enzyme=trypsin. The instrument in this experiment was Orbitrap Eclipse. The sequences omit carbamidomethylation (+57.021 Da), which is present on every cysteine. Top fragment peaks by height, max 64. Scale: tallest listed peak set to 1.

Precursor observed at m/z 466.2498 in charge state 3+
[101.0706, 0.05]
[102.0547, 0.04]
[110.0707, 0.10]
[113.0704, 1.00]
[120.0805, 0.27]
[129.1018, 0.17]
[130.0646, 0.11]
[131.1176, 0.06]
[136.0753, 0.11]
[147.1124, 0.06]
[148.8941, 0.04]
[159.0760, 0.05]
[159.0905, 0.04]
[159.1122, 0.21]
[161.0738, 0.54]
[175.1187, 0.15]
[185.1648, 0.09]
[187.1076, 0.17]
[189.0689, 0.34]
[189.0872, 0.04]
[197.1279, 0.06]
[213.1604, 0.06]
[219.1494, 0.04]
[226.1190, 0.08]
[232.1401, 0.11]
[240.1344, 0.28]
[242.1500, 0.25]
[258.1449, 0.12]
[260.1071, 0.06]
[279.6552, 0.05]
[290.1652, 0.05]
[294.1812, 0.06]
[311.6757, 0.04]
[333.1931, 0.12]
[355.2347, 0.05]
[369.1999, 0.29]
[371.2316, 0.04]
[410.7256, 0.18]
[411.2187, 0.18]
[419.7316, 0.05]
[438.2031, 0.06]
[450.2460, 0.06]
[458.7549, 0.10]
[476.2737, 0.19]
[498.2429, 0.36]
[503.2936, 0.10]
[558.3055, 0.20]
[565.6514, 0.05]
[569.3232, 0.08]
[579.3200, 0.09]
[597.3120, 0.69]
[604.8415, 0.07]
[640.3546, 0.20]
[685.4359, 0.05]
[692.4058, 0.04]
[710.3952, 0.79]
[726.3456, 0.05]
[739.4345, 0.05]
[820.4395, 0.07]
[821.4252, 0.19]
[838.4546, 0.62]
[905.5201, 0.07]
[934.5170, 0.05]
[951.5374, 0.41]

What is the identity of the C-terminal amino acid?
Arginine, written R.

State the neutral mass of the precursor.
Subtract 1.00728 from the m/z and multiply the result by 3: 1395.728 Da.

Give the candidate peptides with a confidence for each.
GMASVLQIVEHGR
P(correct): 0.99

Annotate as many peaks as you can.
710.3952: y6; 597.3120: y5; 838.4546: y7; 161.0738: a2; 951.5374: y8; 498.2429: y4; 189.0689: b2; 369.1999: y3; 240.1344: int(ASV-H2O); 242.1500: int(LQ); 159.1122: int(SV-CO); 476.2737: y8++; 821.4252: y7-NH3; 411.2187: y7-NH3++; 410.7256: y7-H2O++; 187.1076: int(SV); 175.1187: y1; 258.1449: int(ASV); 232.1401: y2; 110.0707: imm. H; 185.1648: int(VL-CO); 569.3232: y10++; 820.4395: y7-H2O; 604.8415: y11++; 213.1604: int(VL); 260.1071: b3; 101.0706: imm. Q; 934.5170: y8-NH3; 355.2347: int(LQI); 159.0760: int(AS); 419.7316: y7++; 371.2316: int(ASVL); 102.0547: imm. E

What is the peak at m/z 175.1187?
m/z 175.1187 is labelled y1, which refers to the last residue (R), charge 1+.

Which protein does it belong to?
Tsp1 domain TSP12 (Precursor),related protein (TGME49_279420, S8G720), residues 455 to 467.